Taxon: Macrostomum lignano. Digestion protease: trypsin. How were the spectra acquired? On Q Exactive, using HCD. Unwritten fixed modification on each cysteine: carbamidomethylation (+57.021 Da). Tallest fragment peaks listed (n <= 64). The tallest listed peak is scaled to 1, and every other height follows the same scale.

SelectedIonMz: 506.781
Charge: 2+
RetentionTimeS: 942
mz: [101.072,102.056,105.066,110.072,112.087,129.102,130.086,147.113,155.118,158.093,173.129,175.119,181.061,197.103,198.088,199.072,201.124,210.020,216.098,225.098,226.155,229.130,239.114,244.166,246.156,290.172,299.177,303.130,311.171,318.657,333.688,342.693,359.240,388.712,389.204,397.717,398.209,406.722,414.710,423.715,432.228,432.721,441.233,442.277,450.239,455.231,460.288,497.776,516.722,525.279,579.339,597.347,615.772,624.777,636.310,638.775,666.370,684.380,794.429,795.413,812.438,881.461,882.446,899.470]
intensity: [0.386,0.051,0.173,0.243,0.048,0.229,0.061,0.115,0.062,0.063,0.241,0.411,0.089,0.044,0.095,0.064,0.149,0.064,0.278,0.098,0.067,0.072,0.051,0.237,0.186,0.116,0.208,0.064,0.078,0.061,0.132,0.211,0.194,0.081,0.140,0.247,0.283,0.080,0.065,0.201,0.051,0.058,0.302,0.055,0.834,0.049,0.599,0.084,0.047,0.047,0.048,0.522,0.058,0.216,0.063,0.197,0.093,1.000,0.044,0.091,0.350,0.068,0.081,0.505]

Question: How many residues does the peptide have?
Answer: Residues: 9.

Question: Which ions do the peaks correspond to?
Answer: 175.119: y1+, 246.156: y2+, 359.240: y3+, 460.288: y4+, 597.347: y5+, 299.177: y5++, 684.380: y6+, 342.693: y6++, 812.438: y7+, 406.722: y7++, 899.470: y8+, 450.239: y8++, 201.124: b2+, 158.093: y1-NH3+, 229.130: y2-NH3+, 442.277: y4-H2O+, 579.339: y5-H2O+, 290.172: y5-H2O++, 666.370: y6-H2O+, 333.688: y6-H2O++, 794.429: y7-H2O+, 795.413: y7-NH3+, 397.717: y7-H2O++, 881.461: y8-H2O+, 882.446: y8-NH3+, 441.233: y8-H2O++, 311.171: b3-H2O+, 636.310: b6-H2O+, 318.657: b6-H2O++, 173.129: a2+, 497.776: precursor-H2O++, 197.103: internal SH-CO, 198.088: internal SQ-H2O, 216.098: internal SQ, 225.098: internal SH, 239.114: internal HT, 303.130: internal SQS, 101.072: immonium Q, 110.072: immonium H, 112.087: immonium R-NH3

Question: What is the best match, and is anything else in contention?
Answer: ISQSHTIAR (firm, 99%)

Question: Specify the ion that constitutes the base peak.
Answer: The ion y6+ accounts for m/z 684.380: the last 6 residues (SHTIAR), charge 1+.